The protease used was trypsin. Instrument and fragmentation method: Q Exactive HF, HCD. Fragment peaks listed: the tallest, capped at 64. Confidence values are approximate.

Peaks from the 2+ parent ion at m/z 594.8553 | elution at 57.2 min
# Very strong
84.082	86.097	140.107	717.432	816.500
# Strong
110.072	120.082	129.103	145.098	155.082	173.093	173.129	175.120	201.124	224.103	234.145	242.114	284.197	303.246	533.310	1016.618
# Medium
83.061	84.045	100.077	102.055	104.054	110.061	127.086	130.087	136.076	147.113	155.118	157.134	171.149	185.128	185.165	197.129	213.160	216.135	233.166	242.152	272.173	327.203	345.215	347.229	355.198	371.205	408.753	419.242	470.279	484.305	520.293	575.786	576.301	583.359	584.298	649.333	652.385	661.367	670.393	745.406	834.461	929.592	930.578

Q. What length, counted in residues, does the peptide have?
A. The peptide has 10 residues.

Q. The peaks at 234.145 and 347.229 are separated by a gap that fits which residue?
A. The gap comes to 113.084. The residue that fits is leucine or isoleucine (L/I), residue mass 113.084.

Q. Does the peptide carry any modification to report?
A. Yes. To report: propionylation on K6.

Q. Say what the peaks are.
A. 147.113 = y(1) +K | 234.145 = y(2) +S | 347.229 = y(3) +I | 533.310 = y(4) +W | 717.432 = y(5) +K[+56.0262] | 816.500 = y(6) +V | 408.753 = y(6)++ | 929.592 = y(7) +I | 1016.618 = y(8) +S | 173.093 = b(2) +AT | 129.103 = y(1)-H2O | 130.087 = y(1)-NH3 | 216.135 = y(2)-H2O | 155.082 = b(2)-H2O | 242.114 = b(3)-H2O | 355.198 = b(4)-H2O | 145.098 = a(2) | 173.129 = SI-CO internal | 185.165 = IV-CO internal | 201.124 = SI internal | 213.160 = IV internal | 284.197 = VK[+56.0262] internal | 470.279 = VK[+56.0262]W internal | 583.359 = IVK[+56.0262]W internal | 84.082 = Imm-K-NH3 | 86.097 = Imm-L/I

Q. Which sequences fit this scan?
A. {"ATSIVK[+56.0262]WISK": 0.90}

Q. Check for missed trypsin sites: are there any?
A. Zero missed sites.

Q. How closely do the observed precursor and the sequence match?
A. Theoretical m/z = 594.8530, thus error = +3.9 ppm.

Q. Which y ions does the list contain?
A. y1, y2, y3, y4, y5, y6, y7 and y8.